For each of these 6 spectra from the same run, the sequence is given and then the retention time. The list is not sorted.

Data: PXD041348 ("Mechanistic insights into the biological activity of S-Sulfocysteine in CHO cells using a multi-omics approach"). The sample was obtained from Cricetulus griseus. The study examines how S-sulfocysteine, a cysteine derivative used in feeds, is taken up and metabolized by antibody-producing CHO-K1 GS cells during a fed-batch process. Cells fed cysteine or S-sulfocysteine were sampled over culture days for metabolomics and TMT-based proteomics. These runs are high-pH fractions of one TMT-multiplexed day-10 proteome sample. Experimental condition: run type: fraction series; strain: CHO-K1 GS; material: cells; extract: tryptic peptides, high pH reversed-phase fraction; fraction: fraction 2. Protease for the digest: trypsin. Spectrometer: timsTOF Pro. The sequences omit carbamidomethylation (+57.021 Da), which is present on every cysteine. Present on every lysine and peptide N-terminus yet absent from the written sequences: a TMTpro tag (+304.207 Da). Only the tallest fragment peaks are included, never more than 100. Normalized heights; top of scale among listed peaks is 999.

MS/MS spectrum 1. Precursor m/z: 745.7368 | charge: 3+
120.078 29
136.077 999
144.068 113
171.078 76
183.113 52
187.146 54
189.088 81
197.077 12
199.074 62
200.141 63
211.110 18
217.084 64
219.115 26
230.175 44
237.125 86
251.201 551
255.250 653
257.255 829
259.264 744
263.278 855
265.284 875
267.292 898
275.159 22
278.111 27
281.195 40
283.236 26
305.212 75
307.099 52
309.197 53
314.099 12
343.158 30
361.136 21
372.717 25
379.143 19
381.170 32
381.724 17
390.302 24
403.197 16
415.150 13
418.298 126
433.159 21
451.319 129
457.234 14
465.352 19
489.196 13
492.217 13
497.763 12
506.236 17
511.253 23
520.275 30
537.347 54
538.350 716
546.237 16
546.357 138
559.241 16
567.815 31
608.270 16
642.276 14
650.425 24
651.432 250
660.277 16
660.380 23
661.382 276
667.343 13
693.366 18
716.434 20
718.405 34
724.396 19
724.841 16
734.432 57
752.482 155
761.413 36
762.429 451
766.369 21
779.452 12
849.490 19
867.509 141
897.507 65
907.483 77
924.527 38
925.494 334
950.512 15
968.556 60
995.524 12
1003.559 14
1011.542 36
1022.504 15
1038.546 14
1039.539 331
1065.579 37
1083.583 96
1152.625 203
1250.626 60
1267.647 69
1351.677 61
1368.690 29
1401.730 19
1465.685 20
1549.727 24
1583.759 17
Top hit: LQDTYNLDTDTISK
Reliability: 99%
Identified fragments: imm(Y) (136.08), y2 (538.35), b4 (762.43), b5 (925.49), b6 (1039.54), b3 (661.38), y3 (651.43), b7 (1152.63), y4 (752.48), y5 (867.51), b2 (546.36), y1 (451.32), b1 (418.30), y7 (1083.58), b5-H2O (907.48), whole tag (305.21), b8 (1267.65), b9-NH3 (1351.68), b8-NH3 (1250.63), y6 (968.56), a4 (734.43), y7-H2O (1065.58), a6 (1011.54), NLD internal (343.16), b9 (1368.69), a1 (390.30), DTDT internal (433.16), b6-NH3 (1022.50)
tR = 114.4 min

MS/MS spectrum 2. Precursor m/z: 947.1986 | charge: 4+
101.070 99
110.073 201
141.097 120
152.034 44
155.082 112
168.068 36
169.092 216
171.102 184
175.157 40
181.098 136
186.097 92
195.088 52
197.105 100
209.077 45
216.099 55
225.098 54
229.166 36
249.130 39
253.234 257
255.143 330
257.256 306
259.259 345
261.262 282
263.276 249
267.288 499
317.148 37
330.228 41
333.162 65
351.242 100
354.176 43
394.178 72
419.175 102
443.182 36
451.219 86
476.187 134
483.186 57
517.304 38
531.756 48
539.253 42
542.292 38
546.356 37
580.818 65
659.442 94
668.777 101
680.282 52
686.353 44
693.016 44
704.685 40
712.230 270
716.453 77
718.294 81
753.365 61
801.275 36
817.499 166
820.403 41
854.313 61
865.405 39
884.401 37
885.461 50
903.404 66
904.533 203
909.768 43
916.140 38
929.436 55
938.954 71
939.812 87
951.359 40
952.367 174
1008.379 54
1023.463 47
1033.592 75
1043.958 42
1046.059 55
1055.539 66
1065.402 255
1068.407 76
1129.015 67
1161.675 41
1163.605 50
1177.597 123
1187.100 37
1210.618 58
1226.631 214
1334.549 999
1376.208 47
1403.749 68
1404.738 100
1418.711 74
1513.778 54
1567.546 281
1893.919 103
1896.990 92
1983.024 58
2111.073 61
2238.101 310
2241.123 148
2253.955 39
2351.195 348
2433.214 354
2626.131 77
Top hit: LQLGTSQEGQGQPASHGEQLTPTAGGPAAGCCCR
Reliability: 98%
Identified fragments: y13 (1334.55), b20 (2351.20), b19 (2238.10), y5 (712.23), y10 (1065.40), b21++ (1226.63), b6 (904.53), imm(H) (110.07), b5 (817.50), y8++ (476.19), imm(Q) (101.07), b3 (659.44), y14++ (718.29), b4 (716.45), b11 (1403.75), y17++ (903.40), b18++ (1055.54), y7 (854.31), y9 (1008.38), b12-H2O (1513.78), GQPA internal (354.18), y20++ (1043.96), y8 (951.36), b2 (546.36), TSQ internal (317.15)
tR = 87.3 min

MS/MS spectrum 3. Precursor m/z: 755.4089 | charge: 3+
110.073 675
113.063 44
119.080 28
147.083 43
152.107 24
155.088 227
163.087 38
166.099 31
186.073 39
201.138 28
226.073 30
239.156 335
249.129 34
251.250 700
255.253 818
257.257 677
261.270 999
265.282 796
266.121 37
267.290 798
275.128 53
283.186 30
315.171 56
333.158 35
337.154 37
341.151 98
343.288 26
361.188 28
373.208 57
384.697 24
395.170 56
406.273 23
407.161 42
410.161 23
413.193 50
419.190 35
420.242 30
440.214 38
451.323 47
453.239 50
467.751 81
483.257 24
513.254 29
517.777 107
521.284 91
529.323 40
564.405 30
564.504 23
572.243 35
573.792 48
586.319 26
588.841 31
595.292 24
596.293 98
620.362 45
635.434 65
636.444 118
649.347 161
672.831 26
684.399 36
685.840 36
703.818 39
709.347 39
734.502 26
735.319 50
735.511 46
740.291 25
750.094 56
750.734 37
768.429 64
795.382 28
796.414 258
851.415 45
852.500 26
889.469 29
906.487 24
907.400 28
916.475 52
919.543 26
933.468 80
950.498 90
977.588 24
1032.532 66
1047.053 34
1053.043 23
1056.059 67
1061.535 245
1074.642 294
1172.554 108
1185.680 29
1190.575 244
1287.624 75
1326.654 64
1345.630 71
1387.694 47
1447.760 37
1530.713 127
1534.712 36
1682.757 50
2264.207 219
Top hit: DTQFHQEPGADVALK
Reliability: 99%
Identified fragments: imm(H) (110.07), y8 (1074.64), b4 (796.41), b6 (1061.54), b7 (1190.58), precursor (2264.21), b3 (649.35), b11 (1530.71), b7-H2O (1172.55), b2 (521.28), b5 (933.47), b8 (1287.62), y3 (635.43), b9-H2O (1326.65), HQE internal (395.17), QFH internal (413.19), y1 (451.32), y8-NH3++ (529.32), PGADV internal (440.21), b1 (420.24), y2 (564.41), y9-H2O (1185.68), y4 (734.50), b9++ (672.83), y7 (977.59)
tR = 87.1 min

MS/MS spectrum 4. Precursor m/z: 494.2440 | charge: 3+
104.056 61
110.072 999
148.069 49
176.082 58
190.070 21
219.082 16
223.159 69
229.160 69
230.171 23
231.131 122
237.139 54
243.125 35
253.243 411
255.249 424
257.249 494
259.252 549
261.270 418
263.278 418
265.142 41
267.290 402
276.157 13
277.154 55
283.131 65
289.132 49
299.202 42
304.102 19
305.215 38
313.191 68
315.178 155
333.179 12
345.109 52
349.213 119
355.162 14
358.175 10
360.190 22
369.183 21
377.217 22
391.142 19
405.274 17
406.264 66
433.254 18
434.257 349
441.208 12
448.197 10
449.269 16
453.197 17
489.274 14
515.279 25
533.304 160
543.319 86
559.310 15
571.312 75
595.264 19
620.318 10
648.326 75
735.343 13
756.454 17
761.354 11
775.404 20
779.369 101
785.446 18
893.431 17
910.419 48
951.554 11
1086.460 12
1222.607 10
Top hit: EHMMDGVTTR
Reliability: 99%
Identified fragments: imm(H) (110.07), b1 (434.26), y5 (533.30), y7 (779.37), a2 (543.32), b2 (571.31), y6 (648.33), a1 (406.26), b2-H2O++ (277.15), y8 (910.42), whole tag (305.22), y3 (377.22), y3-NH3 (360.19), y7-H2O (761.35)
tR = 55.8 min

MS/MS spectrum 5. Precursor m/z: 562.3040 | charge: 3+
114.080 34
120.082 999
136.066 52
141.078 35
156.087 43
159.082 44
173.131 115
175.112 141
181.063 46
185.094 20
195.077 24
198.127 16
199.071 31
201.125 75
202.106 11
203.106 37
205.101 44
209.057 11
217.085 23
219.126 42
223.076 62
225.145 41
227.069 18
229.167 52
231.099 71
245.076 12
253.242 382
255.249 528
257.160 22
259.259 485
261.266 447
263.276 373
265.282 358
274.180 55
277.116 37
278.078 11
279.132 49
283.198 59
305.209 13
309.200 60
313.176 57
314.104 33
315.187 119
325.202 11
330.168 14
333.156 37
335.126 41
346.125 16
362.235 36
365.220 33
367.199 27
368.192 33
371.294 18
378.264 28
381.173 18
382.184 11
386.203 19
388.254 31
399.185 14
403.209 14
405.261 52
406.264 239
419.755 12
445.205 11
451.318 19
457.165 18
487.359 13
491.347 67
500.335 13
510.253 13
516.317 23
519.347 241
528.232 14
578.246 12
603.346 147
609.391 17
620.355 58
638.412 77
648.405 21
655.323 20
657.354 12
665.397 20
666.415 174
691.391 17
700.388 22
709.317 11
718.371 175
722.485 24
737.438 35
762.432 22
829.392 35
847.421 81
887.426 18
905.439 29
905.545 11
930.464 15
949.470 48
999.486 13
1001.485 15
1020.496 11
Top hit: TLFATEDSLEVR
Reliability: 99%
Identified fragments: imm(F) (120.08), b2 (519.35), b1 (406.26), y6 (718.37), b3 (666.42), y5 (603.35), y7 (847.42), a3 (638.41), a2 (491.35), y7-H2O (829.39), b4 (737.44), a1 (378.26), y4 (516.32), y2-NH3 (257.16), b3-H2O (648.41), y3-NH3 (386.20), TED internal (346.13), y9-H2O (1001.49), y8-H2O (930.46), SLE internal (330.17), y9++ (510.25)
tR = 117.5 min

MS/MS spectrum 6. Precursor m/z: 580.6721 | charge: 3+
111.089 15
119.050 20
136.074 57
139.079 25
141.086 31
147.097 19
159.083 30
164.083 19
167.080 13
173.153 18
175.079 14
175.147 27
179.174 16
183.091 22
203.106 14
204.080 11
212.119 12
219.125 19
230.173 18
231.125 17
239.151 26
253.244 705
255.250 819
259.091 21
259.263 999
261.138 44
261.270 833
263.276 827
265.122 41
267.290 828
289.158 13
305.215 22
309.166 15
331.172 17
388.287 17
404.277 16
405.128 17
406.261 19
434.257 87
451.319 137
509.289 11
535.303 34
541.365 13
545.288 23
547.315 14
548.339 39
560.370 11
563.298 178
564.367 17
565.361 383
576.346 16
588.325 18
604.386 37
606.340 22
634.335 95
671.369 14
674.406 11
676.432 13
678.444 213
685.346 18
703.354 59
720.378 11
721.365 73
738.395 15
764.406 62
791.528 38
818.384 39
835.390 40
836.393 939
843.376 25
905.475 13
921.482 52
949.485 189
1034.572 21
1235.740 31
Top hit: EEASDLLLNK
Reliability: 99%
Identified fragments: b5 (836.39), y2 (565.36), y3 (678.44), b6 (949.49), b2 (563.30), y1 (451.32), b3 (634.34), b1 (434.26), b4 (721.37), b4-H2O (703.35), a6 (921.48), b5-H2O (818.38), y2-NH3 (548.34), y4 (791.53), a2 (535.30), b2-H2O (545.29), a3 (606.34), whole tag (305.22), a1 (406.26)
tR = 110.7 min